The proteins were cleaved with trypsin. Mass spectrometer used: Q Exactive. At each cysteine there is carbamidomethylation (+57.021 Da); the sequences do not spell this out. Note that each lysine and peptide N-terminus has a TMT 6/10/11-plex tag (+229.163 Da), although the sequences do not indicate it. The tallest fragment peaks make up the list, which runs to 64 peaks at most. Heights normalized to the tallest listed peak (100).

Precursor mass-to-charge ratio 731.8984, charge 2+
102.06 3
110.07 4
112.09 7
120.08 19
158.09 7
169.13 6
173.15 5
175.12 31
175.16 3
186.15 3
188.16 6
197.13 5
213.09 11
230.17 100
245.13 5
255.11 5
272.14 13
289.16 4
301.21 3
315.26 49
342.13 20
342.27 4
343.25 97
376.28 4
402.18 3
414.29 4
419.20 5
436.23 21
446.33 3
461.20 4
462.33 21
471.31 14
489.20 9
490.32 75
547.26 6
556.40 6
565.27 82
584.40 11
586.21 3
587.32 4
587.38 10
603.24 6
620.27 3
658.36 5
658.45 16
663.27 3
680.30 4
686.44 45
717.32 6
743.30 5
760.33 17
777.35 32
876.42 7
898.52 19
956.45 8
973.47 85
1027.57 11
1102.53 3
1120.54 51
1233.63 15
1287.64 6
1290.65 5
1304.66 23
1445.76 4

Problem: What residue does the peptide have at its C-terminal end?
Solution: That is arginine (R).

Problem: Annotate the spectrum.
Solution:
175.12	y(1)
289.16	y(2)
436.23	y(3)
565.27	y(4)
680.30	y(5)
777.35	y(6)
876.42	y(7)
973.47	y(8)
1120.54	y(9)
343.25	b(1)
490.32	b(2)
587.38	b(3)
686.44	b(4)
898.52	b(6)
1027.57	b(7)
158.09	y(1)-17
272.14	y(2)-17
419.20	y(3)-17
547.26	y(4)-18
663.27	y(5)-17
760.33	y(6)-17
956.45	y(8)-17
1102.53	y(9)-18
315.26	a(1)
462.33	a(2)
658.45	a(4)
169.13	int PV-28
197.13	int PV
213.09	int PD
245.13	int FP
342.13	int PDE
489.20	int PDEF
603.24	int PDEFN
102.06	Imm-E
112.09	Imm-R-17
120.08	Imm-F
230.17	cleaved tag

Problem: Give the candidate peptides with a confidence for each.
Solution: LFPVPDEFNR
Posterior probability: 99%
Other possibilities: -

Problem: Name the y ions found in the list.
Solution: y1, y2, y3, y4, y5, y6, y7, y8 and y9.